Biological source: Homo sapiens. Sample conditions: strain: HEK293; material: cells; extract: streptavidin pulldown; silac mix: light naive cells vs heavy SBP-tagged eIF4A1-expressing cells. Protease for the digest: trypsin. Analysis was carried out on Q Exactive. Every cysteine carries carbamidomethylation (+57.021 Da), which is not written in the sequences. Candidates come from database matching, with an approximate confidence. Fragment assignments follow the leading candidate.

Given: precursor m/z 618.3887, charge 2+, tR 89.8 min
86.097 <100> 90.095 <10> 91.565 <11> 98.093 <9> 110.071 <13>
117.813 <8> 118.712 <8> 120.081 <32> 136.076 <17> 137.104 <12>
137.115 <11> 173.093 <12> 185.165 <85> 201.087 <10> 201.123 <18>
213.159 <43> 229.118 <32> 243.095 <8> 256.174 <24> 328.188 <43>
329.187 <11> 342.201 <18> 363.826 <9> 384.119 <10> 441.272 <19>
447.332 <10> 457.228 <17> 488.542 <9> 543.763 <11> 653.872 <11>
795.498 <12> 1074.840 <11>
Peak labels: 256.174 (y2 +TK[Label:13C(6)15N(2)]), 795.498 (y7), 213.159 (b2 +VL), 328.188 (b3 +D), 441.272 (b4 +L), 137.115 (y1-H2O), 185.165 (a2), 201.123 (internal VT), 229.118 (internal LD), 342.201 (internal LDL), 457.228 (internal DLVE), 86.097 (Imm-L/I)
Best hit: VLDLVEVLVTK[Label:13C(6)15N(2)]
Estimated probability: 0.45
Could also be: none
Neutral mass: 1234.763 Da